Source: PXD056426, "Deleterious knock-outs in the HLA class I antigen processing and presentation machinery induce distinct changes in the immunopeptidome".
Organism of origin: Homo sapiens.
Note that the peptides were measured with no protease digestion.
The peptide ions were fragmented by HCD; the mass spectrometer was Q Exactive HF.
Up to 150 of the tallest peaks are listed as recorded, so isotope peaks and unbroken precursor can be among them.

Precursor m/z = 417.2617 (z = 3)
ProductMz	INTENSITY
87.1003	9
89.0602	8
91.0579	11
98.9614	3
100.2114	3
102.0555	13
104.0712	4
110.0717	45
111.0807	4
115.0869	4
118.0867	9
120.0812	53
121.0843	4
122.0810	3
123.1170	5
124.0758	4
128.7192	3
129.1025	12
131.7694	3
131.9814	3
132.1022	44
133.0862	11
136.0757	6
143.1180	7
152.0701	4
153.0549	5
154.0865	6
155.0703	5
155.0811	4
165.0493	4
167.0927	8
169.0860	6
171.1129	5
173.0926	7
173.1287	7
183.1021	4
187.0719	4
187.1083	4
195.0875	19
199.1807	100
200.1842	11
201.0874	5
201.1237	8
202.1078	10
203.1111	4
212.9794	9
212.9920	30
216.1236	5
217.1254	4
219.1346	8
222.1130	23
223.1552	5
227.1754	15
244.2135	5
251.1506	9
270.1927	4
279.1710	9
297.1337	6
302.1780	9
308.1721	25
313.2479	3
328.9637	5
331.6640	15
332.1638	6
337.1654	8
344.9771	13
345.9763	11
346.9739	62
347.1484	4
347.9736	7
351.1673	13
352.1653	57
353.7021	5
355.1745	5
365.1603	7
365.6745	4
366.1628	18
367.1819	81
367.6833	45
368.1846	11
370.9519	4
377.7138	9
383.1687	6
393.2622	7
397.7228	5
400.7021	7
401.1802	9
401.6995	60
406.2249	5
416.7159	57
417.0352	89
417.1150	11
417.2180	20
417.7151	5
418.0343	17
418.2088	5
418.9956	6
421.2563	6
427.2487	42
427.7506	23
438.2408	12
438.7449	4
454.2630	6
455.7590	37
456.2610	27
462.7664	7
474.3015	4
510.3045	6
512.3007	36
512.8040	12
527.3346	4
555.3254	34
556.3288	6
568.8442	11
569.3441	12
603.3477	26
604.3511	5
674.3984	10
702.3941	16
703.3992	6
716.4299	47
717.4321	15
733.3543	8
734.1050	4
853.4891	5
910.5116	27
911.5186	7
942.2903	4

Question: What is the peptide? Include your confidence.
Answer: LLIGHLERVTV
Est. probability: 99%

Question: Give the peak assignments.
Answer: 199.1807 is a2, 716.4299 is y6, 110.0717 is Imm-H, 427.2487 is y7(2+), 455.7590 is y8(2+), 512.3007 is y9(2+), 910.5116 is y8, 456.2610 is y8(2+)+i, 603.3477 is y5, 308.1721 is internal IGH, 427.7506 is y7(2+)+i, 227.1754 is b2, 717.4321 is y6+i, 102.0555 is Imm-E, 569.3441 is y10(2+)+i, 512.8040 is y9(2+)+i, 568.8442 is y10(2+), 200.1842 is a2+i, 302.1780 is y5(2+), 118.0867 is y1, 219.1346 is y2, 201.1237 is y2-H2O, 911.5186 is y8+i, 421.2563 is internal LIGH, 853.4891 is y7, 604.3511 is y5+i, 474.3015 is y4

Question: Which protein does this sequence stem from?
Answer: Nuclear pore complex protein Nup205 (NUP205, Q92621), residues 248 to 258.

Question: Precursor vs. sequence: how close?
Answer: +6.3 ppm, based on a calculated m/z of 417.2591.